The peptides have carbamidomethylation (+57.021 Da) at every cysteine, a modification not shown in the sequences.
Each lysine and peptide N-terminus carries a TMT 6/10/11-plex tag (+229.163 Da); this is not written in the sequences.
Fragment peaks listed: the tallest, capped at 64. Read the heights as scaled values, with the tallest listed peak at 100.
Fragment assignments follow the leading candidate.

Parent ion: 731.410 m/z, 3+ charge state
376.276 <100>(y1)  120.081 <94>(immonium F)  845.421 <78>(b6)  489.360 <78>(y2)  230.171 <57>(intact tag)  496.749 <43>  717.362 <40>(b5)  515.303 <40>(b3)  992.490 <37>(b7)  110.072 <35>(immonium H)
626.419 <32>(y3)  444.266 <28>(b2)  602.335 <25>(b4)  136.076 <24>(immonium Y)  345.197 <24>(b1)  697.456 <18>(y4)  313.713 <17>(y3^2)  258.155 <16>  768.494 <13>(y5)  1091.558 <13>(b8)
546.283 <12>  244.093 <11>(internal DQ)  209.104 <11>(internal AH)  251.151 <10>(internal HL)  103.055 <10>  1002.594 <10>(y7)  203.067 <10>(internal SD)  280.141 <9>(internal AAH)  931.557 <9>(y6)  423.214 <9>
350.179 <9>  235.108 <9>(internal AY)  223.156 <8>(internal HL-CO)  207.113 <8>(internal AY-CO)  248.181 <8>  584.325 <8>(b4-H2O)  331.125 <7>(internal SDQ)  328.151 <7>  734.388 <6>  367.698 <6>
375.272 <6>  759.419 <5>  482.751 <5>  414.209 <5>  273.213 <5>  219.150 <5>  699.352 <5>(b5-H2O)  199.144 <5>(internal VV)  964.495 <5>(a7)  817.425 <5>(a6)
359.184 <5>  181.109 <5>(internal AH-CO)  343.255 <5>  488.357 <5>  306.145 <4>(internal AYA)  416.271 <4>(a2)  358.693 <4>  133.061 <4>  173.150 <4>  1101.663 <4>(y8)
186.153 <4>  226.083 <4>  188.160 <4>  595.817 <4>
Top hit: DVASDQFVVAYAAHLK - high, 99%
Modified residues: only the fixed ones
Formula: C95[13C]8H160N22[15N]2O28
Explained intensity: 82%

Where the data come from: The origin of the sample is Emiliania huxleyi. The enzyme used for digestion was trypsin. Recorded with HCD fragmentation (instrument: Q Exactive HF).